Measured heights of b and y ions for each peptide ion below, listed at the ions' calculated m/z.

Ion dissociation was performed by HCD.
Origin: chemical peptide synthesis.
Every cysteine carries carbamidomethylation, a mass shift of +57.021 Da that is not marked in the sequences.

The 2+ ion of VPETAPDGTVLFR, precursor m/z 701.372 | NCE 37
904.489,100 = y8
692.409,53 = y6
1076.573,34 = y10
975.526,25 = y9
1205.616,22 = y11
175.119,13 = y1
197.128,12 = b2
807.436,12 = y7
452.748,10 = y8++
326.171,5 = b3
1302.669,5 = y12
322.187,4 = y2
427.219,4 = b4
435.271,3 = y3
534.340,2 = y4
635.388,2 = y5
498.256,1 = b5
651.838,1 = y12++

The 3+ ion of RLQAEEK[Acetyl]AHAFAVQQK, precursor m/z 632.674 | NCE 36
697.862,100 = b12++
662.344,84 = b11++
553.291,81 = b9++
588.810,72 = b10++
968.516,56 = b8
747.397,26 = b13++
147.113,25 = y1
727.373,18 = b6
897.479,18 = b7
791.441,14 = y7
720.404,13 = y6
275.171,11 = y2
598.331,10 = b5
811.426,4 = b14++
928.500,4 = y8
398.251,3 = b3
484.762,3 = b8++
502.298,3 = y4

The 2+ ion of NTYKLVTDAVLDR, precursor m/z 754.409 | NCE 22
1001.563,100 = y9
789.410,76 = y7
888.479,76 = y8
646.864,62 = y11++
620.340,58 = b5
719.409,51 = b6
175.119,44 = y1
573.336,42 = y5
1129.658,33 = y10
379.161,31 = b3
935.483,31 = b8
507.256,22 = b4
216.098,20 = b2
565.332,20 = y10++
688.362,20 = y6
1333.700,20 = b12
1105.589,16 = b10
1292.721,13 = y11
290.146,11 = y2
820.456,11 = b7
697.388,9 = y12++
403.230,7 = y3

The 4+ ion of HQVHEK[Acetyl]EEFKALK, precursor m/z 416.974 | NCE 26
530.246,100 = b8++
303.702,69 = y5++
465.725,52 = b7++
331.234,42 = y3
401.204,39 = b6++
147.113,38 = y1
506.928,29 = b12+++
603.781,25 = b9++
459.329,21 = y4
251.630,20 = b4++
469.233,20 = b11+++
260.197,13 = y2
667.828,13 = b10++
517.798,12 = y8++
266.125,8 = b2
582.319,7 = y9++
467.258,6 = y11+++
703.347,6 = b11++
1059.485,6 = b8
502.252,5 = b4
650.848,5 = y10++
735.440,5 = y6
230.168,4 = y4++
316.151,4 = b5++
365.193,4 = b3
434.235,4 = y10+++

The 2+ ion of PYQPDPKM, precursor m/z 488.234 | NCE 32
375.206,100 = y3
389.182,64 = b3
261.123,48 = b2
278.153,31 = y2
587.286,20 = y5
601.262,19 = b5
698.314,13 = b6
150.058,7 = y1
878.408,7 = y7
486.235,2 = b4
490.233,2 = y4
715.344,2 = y6
294.147,1 = y5++
358.176,1 = y6++

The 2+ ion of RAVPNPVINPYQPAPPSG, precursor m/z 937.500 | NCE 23
357.177,100 = y4
1517.822,38 = b14
1349.732,26 = b12
525.267,24 = y6
961.558,12 = b9
847.515,11 = b8
913.441,6 = y9
1027.484,5 = y10
1221.674,5 = b11
260.124,4 = y3
675.370,4 = b12++
759.415,4 = b14++
327.214,3 = b3
653.325,3 = y7
807.941,3 = b15++
538.310,2 = b5
723.896,2 = b13++
734.431,2 = b7

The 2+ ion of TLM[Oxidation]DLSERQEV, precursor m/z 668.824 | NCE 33
747.363,100 = y6
975.474,89 = y8
1122.510,68 = y9
860.447,57 = y7
215.139,32 = b2
660.331,19 = y5
531.289,16 = y4
477.201,14 = b4
362.174,8 = b3
118.086,5 = y1
1090.520,3 = b9

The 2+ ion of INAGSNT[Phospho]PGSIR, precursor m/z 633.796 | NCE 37
529.309,100 = y5
228.134,34 = b2
175.119,17 = y1
968.420,10 = y9
1039.457,10 = y10
288.203,7 = y2
299.171,7 = b3
375.235,7 = y3
432.257,7 = y4
520.232,3 = y10++
911.398,3 = y8
824.366,2 = y7
1153.500,2 = y11

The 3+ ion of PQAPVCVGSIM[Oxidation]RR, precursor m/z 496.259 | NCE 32
631.329,100 = y11++
595.810,70 = y10++
226.119,52 = b2
695.358,45 = y12++
297.156,19 = b3
175.119,8 = y1
497.750,5 = y8++
547.284,3 = y9++
493.277,2 = b5
653.308,2 = b6
735.393,2 = y6
417.734,1 = y7++

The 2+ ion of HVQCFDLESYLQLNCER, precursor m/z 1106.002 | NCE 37
237.135,100 = b2
1182.557,49 = y9
1424.684,46 = y11
175.119,30 = y1
1311.600,26 = y10
932.462,23 = y7
691.319,21 = y5
787.319,19 = b6
1539.711,19 = y12
1686.779,18 = y13
1974.868,17 = y15
365.193,16 = b3
578.235,16 = y4
819.378,16 = y6
1095.525,16 = y8
1846.810,14 = y14
464.192,12 = y3
304.162,7 = y2
525.224,7 = b4
1029.446,5 = b8
1116.478,4 = b9

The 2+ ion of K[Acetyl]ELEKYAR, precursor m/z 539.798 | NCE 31
779.441,100 = y6
300.155,47 = b2
666.357,45 = y5
908.484,38 = y7
537.314,37 = y4
409.219,23 = y3
413.239,18 = b3
175.119,12 = y1
390.224,11 = y6++
454.745,10 = y7++
246.156,9 = y2
542.282,6 = b4
904.477,4 = b7
833.440,2 = b6

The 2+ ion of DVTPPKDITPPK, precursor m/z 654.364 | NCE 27
496.792,100 = y9++
341.218,45 = y3
547.316,37 = y10++
992.578,37 = y9
215.103,19 = b2
967.509,18 = b9
316.150,13 = b3
895.525,11 = y8
244.166,8 = y2
1093.625,6 = y10
448.266,4 = y8++
555.350,4 = y5
596.850,3 = y11++
866.462,3 = b8
442.266,2 = y4
484.258,1 = b9++
532.785,1 = b10++
670.377,1 = y6
798.472,1 = y7